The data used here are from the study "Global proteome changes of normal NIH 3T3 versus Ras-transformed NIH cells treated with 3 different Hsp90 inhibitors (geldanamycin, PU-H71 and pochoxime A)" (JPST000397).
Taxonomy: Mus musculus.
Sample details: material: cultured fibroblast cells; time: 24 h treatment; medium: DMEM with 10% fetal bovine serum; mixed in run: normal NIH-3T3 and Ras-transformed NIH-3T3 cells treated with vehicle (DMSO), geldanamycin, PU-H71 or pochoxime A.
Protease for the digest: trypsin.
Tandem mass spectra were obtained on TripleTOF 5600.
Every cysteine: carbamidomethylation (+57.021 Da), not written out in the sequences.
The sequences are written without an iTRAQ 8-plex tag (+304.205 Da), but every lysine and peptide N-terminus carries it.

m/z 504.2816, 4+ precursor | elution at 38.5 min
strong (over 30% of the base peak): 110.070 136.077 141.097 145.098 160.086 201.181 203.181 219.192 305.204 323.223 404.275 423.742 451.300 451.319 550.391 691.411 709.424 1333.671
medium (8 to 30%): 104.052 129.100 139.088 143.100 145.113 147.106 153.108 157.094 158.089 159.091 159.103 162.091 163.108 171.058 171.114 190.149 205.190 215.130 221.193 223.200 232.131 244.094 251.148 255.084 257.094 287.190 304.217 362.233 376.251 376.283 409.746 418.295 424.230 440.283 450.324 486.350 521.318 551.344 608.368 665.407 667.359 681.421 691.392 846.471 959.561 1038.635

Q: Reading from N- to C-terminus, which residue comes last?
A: K (lysine).

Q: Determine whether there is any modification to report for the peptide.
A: None.

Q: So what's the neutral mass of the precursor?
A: 2013.097 Da; that is (m/z − 1.00728) times 4.

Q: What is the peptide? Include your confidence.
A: VFGTHLMQDMVK [firm]

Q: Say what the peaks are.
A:
104.052	imm(M)
110.070	imm(H)
376.283	a1
404.275	b1
423.742	b5²⁺
451.319	y1
550.391	y2
551.344	b2
608.368	b3
667.359	b9²⁺
681.421	y3
691.411	b4-H2O
709.424	b4
846.471	b5
959.561	b6
1333.671	b9

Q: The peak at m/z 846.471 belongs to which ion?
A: The ion b5 accounts for m/z 846.471: the first 5 residues (VFGTH), charge 1+.

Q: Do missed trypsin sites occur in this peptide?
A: Missed sites: 0.

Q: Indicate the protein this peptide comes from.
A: N-alpha-acetyltransferase 35, NatC auxiliary subunit (Naa35, Q6PHQ8), residues 382 to 393.

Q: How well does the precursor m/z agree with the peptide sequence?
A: The m/z calculates to 504.2823, so the error is -1.4 ppm.